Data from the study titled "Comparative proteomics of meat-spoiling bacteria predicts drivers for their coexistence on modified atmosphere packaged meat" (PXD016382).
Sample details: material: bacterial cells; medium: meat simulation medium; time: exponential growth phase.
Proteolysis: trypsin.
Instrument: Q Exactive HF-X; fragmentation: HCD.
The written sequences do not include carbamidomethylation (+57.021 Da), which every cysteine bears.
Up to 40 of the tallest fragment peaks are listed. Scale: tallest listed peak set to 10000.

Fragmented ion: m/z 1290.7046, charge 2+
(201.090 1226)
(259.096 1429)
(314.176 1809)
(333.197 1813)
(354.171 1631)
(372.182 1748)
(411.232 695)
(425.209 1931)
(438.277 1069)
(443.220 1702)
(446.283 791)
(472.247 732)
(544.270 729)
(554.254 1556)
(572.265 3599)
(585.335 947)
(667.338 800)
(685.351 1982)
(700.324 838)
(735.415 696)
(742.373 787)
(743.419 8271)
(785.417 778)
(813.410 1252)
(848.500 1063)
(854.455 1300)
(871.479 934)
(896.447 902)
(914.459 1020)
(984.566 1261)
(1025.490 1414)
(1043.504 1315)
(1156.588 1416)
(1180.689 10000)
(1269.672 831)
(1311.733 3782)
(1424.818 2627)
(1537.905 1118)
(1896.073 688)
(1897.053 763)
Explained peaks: y10 = 1180.689 | y6 = 743.419 | y11 = 1311.733 | b5 = 572.265 | y12 = 1424.818 | b6 = 685.351 | b4-H2O = 425.209 | y2 = 333.197 | int(ELA) = 314.176 | b3 = 372.182 | b4 = 443.220 | b3-H2O = 354.171 | b5-H2O = 554.254 | b2 = 259.096 | b11 = 1156.588 | b10-H2O = 1025.490 | b10 = 1043.504 | y7-NH3 = 854.455 | y8 = 984.566 | b8 = 813.410 | int(AE) = 201.090 | y13 = 1537.905 | int(PVLQ) = 438.277 | b9 = 914.459 | y7 = 871.479 | b9-H2O = 896.447 | b12 = 1269.672 | b6-H2O = 667.338 | y3 = 446.283 | b7 = 742.373 | a8 = 785.417 | a5 = 544.270 | int(PAEI) = 411.232 | y17 = 1896.073
Potential peptides:
1. EELAEIGATEILMPVLQPAEIWK (confidence 99%)
Mods: none; Formula: C118H190N26O36S; Monoisotopic mass: 2579.3557 Da; Protein match: Proline--tRNA ligase (proS, A0A2X0R1A9); Protein positions: 59-81; Observed mass: 2579.395 Da